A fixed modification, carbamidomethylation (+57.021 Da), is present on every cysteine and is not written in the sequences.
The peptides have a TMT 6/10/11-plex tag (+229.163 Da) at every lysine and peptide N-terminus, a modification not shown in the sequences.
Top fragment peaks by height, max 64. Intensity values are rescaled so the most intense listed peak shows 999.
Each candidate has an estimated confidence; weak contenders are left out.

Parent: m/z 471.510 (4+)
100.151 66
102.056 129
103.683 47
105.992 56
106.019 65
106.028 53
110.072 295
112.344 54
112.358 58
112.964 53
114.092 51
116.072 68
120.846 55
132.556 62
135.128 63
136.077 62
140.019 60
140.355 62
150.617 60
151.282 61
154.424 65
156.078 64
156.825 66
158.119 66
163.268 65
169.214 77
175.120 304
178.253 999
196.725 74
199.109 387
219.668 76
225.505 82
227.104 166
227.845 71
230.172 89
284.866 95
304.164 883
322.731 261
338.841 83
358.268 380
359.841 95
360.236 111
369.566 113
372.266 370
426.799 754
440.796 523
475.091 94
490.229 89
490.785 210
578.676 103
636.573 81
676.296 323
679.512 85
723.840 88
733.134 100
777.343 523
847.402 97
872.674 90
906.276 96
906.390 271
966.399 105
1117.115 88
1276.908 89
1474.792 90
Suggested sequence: KGVHPETGEADER
Estimated confidence: 99%
Also possible: none
Chemical formula: C74[13C]8H133N21[15N]2O27; Share of listed intensity explained: 40%; Backbone bonds with an ion: 9 of 12; Protein's organism: Desulfitobacterium hafniense; Cleavage: one end was not made by the enzyme; Stretches of unproven order: K1-G2, G8-E9, A10-D11
Peak identities:
100.151 66 ?
102.056 129 immonium E
103.683 47 ?
105.992 56 ?
106.019 65 ?
106.028 53 ?
110.072 295 immonium H
112.344 54 ?
112.358 58 ?
112.964 53 ?
114.092 51 ?
116.072 68 ?
120.846 55 ?
132.556 62 ?
135.128 63 ?
136.077 62 ?
140.019 60 ?
140.355 62 ?
150.617 60 ?
151.282 61 ?
154.424 65 ?
156.078 64 ?
156.825 66 ?
158.119 66 ?
163.268 65 ?
169.214 77 ?
175.120 304 y1
178.253 999 ?
196.725 74 ?
199.109 387 ?
219.668 76 ?
225.505 82 ?
227.104 166 ?
227.845 71 ?
230.172 89 cleaved tag
284.866 95 ?
304.164 883 y2
322.731 261 b2(2+)
338.841 83 ?
358.268 380 ?
359.841 95 ?
360.236 111 ?
369.566 113 b6(3+)
372.266 370 b3(2+)
426.799 754 ?
440.796 523 b4(2+)
475.091 94 ?
490.229 89 y4
490.785 210 ?
578.676 103 ?
636.573 81 ?
676.296 323 y6
679.512 85 ?
723.840 88 ?
733.134 100 ?
777.343 523 y7
847.402 97 ?
872.674 90 ?
906.276 96 ?
906.390 271 y8
966.399 105 ?
1117.115 88 ?
1276.908 89 ?
1474.792 90 ?

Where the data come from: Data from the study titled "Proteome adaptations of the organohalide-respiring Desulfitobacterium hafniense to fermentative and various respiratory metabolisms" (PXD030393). Biological source: Desulfitobacterium hafniense DCB-2. The sample: strain: DCB-2; material: cells; extract: OFF-Gel peptide fraction; fraction: 03. The digesting enzyme was trypsin. The instrument in this experiment was Orbitrap Fusion Lumos; ions were fragmented by HCD.